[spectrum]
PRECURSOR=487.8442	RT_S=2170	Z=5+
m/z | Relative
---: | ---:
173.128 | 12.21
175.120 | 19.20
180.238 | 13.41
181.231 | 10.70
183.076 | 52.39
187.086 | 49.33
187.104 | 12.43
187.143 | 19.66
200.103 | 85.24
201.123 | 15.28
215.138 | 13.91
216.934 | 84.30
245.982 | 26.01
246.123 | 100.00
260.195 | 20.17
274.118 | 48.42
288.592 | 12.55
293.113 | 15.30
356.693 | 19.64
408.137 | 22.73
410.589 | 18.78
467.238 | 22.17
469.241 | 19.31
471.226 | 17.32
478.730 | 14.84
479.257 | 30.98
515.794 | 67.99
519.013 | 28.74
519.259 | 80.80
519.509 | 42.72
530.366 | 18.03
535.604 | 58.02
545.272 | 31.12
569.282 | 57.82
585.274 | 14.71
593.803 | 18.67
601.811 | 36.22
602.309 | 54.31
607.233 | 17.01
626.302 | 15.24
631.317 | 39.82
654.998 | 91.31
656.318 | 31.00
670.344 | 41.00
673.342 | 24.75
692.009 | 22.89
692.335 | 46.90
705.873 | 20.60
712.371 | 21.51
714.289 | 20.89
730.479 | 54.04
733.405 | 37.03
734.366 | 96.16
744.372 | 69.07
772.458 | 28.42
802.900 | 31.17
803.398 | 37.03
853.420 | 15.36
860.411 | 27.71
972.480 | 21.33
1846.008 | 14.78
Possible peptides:
#1 SWAQASVTHGAHGDGGRASNLLSR 99%
PTMs: none; Formula: C101H159N37O34; Calculated monoisotopic mass: 2434.1850 Da; Error: -0.2 ppm; Matched intensity: 39%; Bonds covered: 12 of 23; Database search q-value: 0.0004; Source protein: Protein PRRC2A (Prrc2a, Q7TSC1); Location: 141-164; Protein's organism: Mus musculus; Measured neutral mass: 2434.185 Da
Ion assignments:
ion	m/z
y1+	175.120
a2+	246.123
b2+	274.118
y10++	515.794
y16+++	535.604
y17+++	569.282
y12++	601.811
y18+++	602.309
y19+++	631.317
y20+++	654.998
y13++	670.344
y14++	705.873
y15++	734.366
y16++	802.900
y16++ isotope	803.398
y17++	853.420

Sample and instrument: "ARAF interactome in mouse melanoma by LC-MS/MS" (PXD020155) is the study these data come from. The sample was sourced from Mus musculus. Conditions of this sample: strain: NRAS-mutated mouse melanoma cells; material: cultured melanoma cells; medium: HAM F-12 with 10% fetal bovine serum; extract: anti-ARAF immunoprecipitation, on-bead tryptic digest. Digestion: trypsin. The measurements used Q Exactive HF-X as the mass spectrometer and HCD for fragmentation.